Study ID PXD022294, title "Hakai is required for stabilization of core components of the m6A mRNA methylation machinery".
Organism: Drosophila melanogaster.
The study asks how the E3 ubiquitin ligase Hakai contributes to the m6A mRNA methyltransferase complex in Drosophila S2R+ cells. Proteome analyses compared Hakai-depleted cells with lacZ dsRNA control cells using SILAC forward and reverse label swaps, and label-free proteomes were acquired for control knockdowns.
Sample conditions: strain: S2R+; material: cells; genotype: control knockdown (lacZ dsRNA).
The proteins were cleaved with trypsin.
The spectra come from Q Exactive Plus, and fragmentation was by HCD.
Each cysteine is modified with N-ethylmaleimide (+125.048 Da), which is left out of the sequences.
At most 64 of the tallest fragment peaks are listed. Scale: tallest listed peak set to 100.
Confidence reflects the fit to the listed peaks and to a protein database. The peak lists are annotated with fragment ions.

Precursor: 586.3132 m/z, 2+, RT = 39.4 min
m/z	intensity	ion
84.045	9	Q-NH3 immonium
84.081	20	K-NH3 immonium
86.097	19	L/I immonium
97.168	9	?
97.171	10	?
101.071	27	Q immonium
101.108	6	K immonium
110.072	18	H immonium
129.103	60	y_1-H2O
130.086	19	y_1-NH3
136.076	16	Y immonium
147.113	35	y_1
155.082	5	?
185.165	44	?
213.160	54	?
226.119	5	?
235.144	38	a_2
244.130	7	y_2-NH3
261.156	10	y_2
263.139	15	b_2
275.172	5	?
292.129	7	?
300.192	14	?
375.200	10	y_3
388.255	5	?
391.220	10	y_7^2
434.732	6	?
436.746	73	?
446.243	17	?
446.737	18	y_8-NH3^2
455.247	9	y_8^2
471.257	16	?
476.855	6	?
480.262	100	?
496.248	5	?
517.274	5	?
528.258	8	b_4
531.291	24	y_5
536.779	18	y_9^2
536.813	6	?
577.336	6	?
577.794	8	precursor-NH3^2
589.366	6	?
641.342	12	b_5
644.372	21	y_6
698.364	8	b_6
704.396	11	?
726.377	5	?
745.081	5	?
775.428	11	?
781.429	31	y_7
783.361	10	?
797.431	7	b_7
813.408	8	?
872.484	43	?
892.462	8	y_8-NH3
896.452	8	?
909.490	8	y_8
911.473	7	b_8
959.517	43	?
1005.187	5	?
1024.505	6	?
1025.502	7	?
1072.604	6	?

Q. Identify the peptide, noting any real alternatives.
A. VYQHLGVNNK [99%]

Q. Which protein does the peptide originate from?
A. Probable phosphorylase b kinase regulatory subunit beta (CG8475, Q9VLS1), residues 524 to 533; the same sequence is also encoded elsewhere (other genes: 1).

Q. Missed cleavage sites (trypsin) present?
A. No missed sites.

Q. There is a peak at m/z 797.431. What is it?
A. Identity of m/z 797.431: b_7 - the first 7 residues (VYQHLGV), charge 1+.